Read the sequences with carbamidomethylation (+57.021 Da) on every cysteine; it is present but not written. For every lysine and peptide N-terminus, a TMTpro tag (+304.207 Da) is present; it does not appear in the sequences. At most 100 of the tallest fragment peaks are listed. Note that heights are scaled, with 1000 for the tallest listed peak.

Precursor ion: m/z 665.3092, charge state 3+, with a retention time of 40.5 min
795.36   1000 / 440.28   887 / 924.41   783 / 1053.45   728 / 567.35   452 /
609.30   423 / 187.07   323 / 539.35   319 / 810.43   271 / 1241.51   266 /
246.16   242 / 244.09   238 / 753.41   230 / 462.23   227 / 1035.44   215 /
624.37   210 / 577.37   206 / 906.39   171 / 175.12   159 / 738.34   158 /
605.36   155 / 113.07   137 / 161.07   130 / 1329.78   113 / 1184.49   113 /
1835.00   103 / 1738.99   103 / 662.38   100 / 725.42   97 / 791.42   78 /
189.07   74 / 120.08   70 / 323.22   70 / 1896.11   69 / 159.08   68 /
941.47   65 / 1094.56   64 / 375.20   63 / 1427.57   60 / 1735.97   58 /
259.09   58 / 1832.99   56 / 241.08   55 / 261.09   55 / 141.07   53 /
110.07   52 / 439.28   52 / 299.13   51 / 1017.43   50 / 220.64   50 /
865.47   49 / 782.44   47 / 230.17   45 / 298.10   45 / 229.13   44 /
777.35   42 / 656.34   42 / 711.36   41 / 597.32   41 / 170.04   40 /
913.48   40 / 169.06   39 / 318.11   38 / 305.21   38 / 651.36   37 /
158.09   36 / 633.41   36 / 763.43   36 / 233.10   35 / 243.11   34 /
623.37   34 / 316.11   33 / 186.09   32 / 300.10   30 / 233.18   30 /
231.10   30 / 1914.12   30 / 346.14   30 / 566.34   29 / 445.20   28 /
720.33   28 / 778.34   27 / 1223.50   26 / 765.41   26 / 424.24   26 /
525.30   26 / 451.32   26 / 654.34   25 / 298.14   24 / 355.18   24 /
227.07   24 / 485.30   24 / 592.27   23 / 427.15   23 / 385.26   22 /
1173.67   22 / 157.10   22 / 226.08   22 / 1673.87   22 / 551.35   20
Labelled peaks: 120.08 imm. F | 157.10 VG internal | 158.09 y(1)-NH3+ | 159.08 GE-CO internal | 161.07 GM-CO internal | 169.06 GE-H2O internal | 175.12 y(1)+ | 187.07 GE internal | 189.07 GM internal | 226.08 GEG-H2O internal | 229.13 y(2)-NH3+ | 231.10 EE-CO internal | 233.10 ME-CO internal | 241.08 EE-H2O internal | 244.09 GEG internal | 246.16 y(2)+ | 259.09 EE internal | 261.09 ME internal | 298.10 EEG-H2O internal | 300.10 EGM-H2O internal | 305.21 intact tag | 316.11 EEG internal | 318.11 EGM internal | 375.20 y(3)+ | 440.28 a(1)+ | 445.20 y(4)-NH3+ | 462.23 y(4)+ | 539.35 a(2)+ | 567.35 b(2)+ | 592.27 y(5)-NH3+ | 609.30 y(5)+ | 624.37 b(3)+ | 720.33 y(6)-H2O+ | 725.42 a(4)+ | 738.34 y(6)+ | 753.41 b(4)+ | 777.35 y(7)-H2O+ | 778.34 y(7)-NH3+ | 782.44 a(5)+ | 795.36 y(7)+ | 810.43 b(5)+ | 906.39 y(8)-H2O+ | 913.48 a(6)+ | 924.41 y(8)+ | 941.47 b(6)+ | 1035.44 y(9)-H2O+ | 1053.45 y(9)+ | 1184.49 y(10)+ | 1223.50 y(11)-H2O+ | 1241.51 y(11)+ | 1427.57 y(13)+
Assignment: YVGEGMEEGEFSEAR - confident
Monoisotopic mass: 1992.9060 Da | Explained intensity: 78% | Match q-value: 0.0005 | Precursor neutral mass: 1992.906 Da | Cleavage: one end was not made by the enzyme

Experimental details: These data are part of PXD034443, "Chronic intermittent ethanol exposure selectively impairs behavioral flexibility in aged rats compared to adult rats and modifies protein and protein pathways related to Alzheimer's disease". Sampled organism(s): Rattus norvegicus. Recorded for this sample: material: hippocampus; time: aged (70 weeks old at start); tmt mix: ethanol gavage and water gavage rats; fraction: 10. Enzyme: trypsin. Measured on Q Exactive HF.